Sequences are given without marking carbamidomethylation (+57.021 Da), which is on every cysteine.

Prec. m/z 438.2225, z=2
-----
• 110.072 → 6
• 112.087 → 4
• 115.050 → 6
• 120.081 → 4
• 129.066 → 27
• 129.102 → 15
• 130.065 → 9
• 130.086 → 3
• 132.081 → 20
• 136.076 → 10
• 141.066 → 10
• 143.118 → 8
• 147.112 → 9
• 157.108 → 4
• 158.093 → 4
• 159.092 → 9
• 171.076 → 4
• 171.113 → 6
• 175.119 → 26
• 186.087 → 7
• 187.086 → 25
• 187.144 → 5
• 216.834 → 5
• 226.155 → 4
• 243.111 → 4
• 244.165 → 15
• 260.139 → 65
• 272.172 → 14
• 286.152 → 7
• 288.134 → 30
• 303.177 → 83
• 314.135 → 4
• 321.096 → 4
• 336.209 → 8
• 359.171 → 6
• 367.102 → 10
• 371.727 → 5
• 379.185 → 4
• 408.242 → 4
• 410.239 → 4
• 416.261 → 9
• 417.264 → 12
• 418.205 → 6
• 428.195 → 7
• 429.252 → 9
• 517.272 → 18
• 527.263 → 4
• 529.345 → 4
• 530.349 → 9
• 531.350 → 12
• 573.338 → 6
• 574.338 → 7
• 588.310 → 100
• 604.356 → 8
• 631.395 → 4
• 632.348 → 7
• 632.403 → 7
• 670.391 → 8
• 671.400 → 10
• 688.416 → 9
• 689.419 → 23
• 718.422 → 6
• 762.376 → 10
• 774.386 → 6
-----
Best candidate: TWAVDQR
Conf.: secure
Chemical formula: C38H58N12O12 | Mass error: +0.8 ppm | Protein's organism: Phaffia rhodozyma | Precursor neutral mass: 874.430 Da
Peaks accounted for:
588.310	y5
303.177	y2
260.139	a2
288.134	b2
175.119	y1
517.272	y4
159.092	imm W
143.118	internal AV-CO
286.152	y2-NH3
774.386	y6
171.113	internal AV
359.171	b3
418.205	y3
158.093	y1-NH3
157.108	y1-H2O
112.087	imm R-NH3
379.185	y6-NH3++

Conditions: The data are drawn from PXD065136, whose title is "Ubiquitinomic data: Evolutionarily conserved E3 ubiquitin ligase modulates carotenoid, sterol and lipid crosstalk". The analysed material came from Phaffia rhodozyma. Experimental condition: strain: CBS 6938; material: cells; time: 12 h culture; extract: K-ε-GG ubiquitin remnant peptide enrichment. The peptides result from digestion with trypsin. Setup: Q Exactive HF-X, HCD.